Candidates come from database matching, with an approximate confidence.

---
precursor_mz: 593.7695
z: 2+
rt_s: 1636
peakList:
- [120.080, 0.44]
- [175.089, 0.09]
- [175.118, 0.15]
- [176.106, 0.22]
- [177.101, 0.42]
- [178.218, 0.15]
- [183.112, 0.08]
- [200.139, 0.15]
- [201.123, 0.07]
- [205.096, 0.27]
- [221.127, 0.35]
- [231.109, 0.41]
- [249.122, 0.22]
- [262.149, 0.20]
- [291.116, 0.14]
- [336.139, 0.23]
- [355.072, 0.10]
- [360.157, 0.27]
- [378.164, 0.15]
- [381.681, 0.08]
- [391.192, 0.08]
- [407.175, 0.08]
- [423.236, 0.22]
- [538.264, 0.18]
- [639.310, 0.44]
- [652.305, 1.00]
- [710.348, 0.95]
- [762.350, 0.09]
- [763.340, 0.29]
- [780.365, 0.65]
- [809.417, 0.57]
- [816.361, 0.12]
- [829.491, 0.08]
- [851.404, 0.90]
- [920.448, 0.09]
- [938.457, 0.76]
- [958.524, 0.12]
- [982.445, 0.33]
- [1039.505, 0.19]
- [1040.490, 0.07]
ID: GFMAQGGDFTR
How sure: almost certain
PTMs: none
Calculated mass: 1185.5237 Da
Error: +0.6 ppm
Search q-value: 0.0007
Protein match: Uncharacterized protein (I4F81_010742, A0ACC3CD97)
Precursor neutral mass: 1185.524 Da
Order taken from the database: G1-F2, F9-T10
Annotation: 652.305 is y(6) | 851.404 is y(8) | 780.365 is y(7) | 120.080 is F immonium | 177.101 is a(2) | 221.127 is internal FT-CO | 982.445 is y(9) | 763.340 is y(7)-NH3 | 205.096 is b(2) | 336.139 is b(3) | 423.236 is y(3) | 249.122 is internal FT | 538.264 is y(4) | 175.118 is y(1) | 762.350 is y(7)-H2O | 381.681 is y(7)-H2O²⁺ | 407.175 is b(4)

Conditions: The analysed material came from Pyropia haitanensis. The digestion used trypsin. Fragment spectra were generated by HCD and measured on Orbitrap Fusion Lumos.